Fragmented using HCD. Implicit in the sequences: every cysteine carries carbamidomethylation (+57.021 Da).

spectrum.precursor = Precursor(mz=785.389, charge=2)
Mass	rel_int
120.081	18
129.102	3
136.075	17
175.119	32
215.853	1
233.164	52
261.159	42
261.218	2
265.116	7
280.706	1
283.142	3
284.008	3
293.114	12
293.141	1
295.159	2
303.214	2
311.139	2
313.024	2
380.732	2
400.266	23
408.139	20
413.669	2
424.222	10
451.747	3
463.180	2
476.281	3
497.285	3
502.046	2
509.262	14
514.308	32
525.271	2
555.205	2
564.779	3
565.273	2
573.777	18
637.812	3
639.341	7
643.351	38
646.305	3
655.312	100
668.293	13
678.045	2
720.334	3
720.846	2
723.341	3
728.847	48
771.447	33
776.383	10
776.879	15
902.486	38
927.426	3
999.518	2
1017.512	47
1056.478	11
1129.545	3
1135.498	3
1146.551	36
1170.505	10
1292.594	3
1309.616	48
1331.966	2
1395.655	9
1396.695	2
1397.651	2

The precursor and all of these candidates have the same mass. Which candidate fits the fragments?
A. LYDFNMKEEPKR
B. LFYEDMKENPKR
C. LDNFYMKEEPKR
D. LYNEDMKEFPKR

LFYEDMKENPKR, option B. Matches (b and y ions) = 6 for A, 22 for B, 6 for C and 6 for D.

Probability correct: 0.99
Identified fragments: 120.081 -> immonium F; 136.075 -> immonium Y; 175.119 -> y1; 233.164 -> a2; 261.159 -> b2; 265.116 -> internal-YE-CO; 283.142 -> internal-FY-CO; 293.114 -> internal-YE; 303.214 -> y2; 311.139 -> internal-FY; 400.266 -> y3; 408.139 -> internal-YED; 424.222 -> b3; 451.747 -> y7++; 497.285 -> y4-NH3; 509.262 -> y8++; 514.308 -> y4; 555.205 -> internal-FYED; 564.779 -> y9-H2O++; 565.273 -> y9-NH3++; 573.777 -> y9++; 643.351 -> y5; 646.305 -> y10-H2O++; 655.312 -> y10++; 668.293 -> b5; 720.334 -> y11-NH3++; 728.847 -> y11++; 771.447 -> y6; 776.383 -> prec-H2O++; 776.879 -> prec-NH3++; 902.486 -> y7; 927.426 -> b7; 1017.512 -> y8; 1056.478 -> b8; 1146.551 -> y9; 1170.505 -> b9; 1292.594 -> y10-NH3; 1309.616 -> y10; 1395.655 -> b11